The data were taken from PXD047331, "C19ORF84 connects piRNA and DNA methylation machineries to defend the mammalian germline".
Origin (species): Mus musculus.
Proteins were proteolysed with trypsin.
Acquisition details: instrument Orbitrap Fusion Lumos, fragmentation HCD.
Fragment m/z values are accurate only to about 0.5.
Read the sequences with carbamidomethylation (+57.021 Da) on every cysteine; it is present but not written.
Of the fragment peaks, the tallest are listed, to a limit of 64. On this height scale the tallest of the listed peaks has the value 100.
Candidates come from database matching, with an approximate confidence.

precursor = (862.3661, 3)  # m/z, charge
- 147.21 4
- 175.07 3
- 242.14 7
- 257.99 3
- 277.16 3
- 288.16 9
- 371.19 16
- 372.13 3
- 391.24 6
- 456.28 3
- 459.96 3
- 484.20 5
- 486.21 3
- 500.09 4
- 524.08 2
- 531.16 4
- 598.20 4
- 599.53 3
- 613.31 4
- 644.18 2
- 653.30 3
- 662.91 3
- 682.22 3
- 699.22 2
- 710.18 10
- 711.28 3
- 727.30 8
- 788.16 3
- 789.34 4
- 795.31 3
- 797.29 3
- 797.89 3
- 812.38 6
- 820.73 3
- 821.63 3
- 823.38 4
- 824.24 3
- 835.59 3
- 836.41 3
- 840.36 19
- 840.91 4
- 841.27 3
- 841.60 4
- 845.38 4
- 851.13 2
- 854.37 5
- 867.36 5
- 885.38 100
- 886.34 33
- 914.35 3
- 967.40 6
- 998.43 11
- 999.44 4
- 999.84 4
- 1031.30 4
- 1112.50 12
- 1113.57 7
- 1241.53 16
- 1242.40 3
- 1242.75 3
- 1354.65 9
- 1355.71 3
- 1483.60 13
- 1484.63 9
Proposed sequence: CSFEETVDVLM[+15.9949]EAAAHGESDPM[+15.9949]K (60%)
Observed mass: 2584.076 Da
Ion assignments: 147.21 y1 | 391.24 y3 | 524.08 b4 | 653.30 b5 | 277.16 y2-NH3 | 288.16 y5-H2O²⁺ | 1112.50 y11-NH3 | 371.19 y11-H2O³⁺ | 1241.53 y12-NH3 | 1113.57 y11-NH3 iso1 | 1242.40 y12-NH3 iso1